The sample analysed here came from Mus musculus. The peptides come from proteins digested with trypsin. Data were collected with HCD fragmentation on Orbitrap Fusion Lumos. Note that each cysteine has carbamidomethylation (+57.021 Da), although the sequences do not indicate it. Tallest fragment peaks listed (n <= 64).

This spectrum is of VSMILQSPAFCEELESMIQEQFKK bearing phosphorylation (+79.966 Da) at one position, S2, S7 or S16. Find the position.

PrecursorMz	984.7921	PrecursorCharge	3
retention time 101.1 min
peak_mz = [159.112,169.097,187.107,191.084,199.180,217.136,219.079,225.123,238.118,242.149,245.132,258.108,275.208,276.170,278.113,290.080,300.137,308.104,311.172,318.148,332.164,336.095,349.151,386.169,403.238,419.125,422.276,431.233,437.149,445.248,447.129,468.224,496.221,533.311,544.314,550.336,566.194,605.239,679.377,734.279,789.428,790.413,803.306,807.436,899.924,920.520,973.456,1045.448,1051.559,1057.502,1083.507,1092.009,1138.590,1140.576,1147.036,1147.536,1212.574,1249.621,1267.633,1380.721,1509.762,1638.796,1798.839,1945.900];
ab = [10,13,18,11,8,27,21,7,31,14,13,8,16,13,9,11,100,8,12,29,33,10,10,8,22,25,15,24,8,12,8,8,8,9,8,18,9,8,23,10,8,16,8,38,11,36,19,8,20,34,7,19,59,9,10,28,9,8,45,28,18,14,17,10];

The modification is located at S7, i.e. VSMILQS[+79.9663]PAFCEELESMIQEQFKK. b2 at 187.107, b3 at 318.148 and b4 at 431.233 will fit S7 but will not fit S2. y17²⁺ at 1057.502, y9 at 1138.590 and y10 at 1267.633: consistent with S7, not with S16.

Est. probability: 99%
Peak annotations:
* 300.137 = b3-H2O
* 1138.590 = y9
* 1267.633 = y10
* 807.436 = y6
* 920.520 = y7
* 1057.502 = y17²⁺
* 332.164 = int(SMI)
* 318.148 = b3
* 1380.721 = y11
* 217.136 = int(MI-CO)
* 419.125 = int(CEE)
* 431.233 = b4
* 679.377 = y5
* 403.238 = a4
* 219.079 = int(SM)
* 1051.559 = y8
* 973.456 = y15²⁺
* 1092.009 = y18-H3PO4²⁺
* 1509.762 = y12
* 550.336 = y4
* 187.107 = b2
* 1798.839 = y14
* 275.208 = y2
* 790.413 = y6-NH3
* 422.276 = y3
* 1638.796 = y13
* 242.149 = int(LQ)
* 245.132 = int(MI)
* 169.097 = b2-H2O
* 276.170 = int(FK)
* 445.248 = int(SMIL)
* 290.080 = int(CE)
* 191.084 = int(SM-CO)
* 899.924 = y14²⁺
* 1945.900 = y15
* 159.112 = a2
* 336.095 = int(S[+79.9663]PA)
* 734.279 = int(PAFCEE)
* 566.194 = int(FCEE)
* 533.311 = y4-NH3
* 1212.574 = y20-H3PO4²⁺
* 258.108 = int(QE)
* 1249.621 = y10-H2O
* 308.104 = int(FC)
* 544.314 = b5
* 789.428 = y6-H2O
* 605.239 = int(PAFCE)
* 386.169 = int(QEQ)
* 437.149 = int(FCE)